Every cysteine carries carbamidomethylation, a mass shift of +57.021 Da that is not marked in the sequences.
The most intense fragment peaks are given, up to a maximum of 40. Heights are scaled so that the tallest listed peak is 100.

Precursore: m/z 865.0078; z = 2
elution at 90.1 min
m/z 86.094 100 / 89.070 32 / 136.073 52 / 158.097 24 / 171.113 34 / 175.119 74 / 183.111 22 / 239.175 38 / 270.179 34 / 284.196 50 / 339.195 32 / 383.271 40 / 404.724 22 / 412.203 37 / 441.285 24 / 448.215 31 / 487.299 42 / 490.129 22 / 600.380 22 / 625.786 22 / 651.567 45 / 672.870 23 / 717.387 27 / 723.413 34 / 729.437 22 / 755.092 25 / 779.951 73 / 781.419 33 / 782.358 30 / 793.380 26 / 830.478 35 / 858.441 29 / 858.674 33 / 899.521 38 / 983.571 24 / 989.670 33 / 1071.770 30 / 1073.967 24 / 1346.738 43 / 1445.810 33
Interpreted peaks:
  175.119 y_1 +R
  487.299 y_5
  600.380 y_6 +L
  729.437 y_7 +E
  899.521 y_9 +GL
  1346.738 y_14
  1445.810 y_15 +V
  723.413 y_15++
  779.951 y_16++ +I
  171.113 b_2 +AV
  284.196 b_3 +I
  383.271 b_4 +V
  717.387 b_8
  830.478 b_9 +I
  270.179 int IVG
  86.094 immonium L/I
Candidate sequences:
1. AVIVGGGYIGLELGAALR	0.99
Error: +4.4 ppm; Matched intensity: 50%; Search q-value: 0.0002; Protein match: monodehydroascorbate reductase (NADH) (L484_013778, W9QI51); Position in protein: 166-183; Order taken from the database: A1-V2, G5-Y8, G10-L11, G14-L17

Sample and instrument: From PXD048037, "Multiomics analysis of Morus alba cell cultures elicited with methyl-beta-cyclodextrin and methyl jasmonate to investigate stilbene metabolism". The sample was sourced from Morus alba. The sample: material: suspension culture cells; extract: total protein, phenol extraction, tryptic digest. Proteins were proteolysed with trypsin. Measured on 6550 iFunnel Q-TOF LC/MS (CID).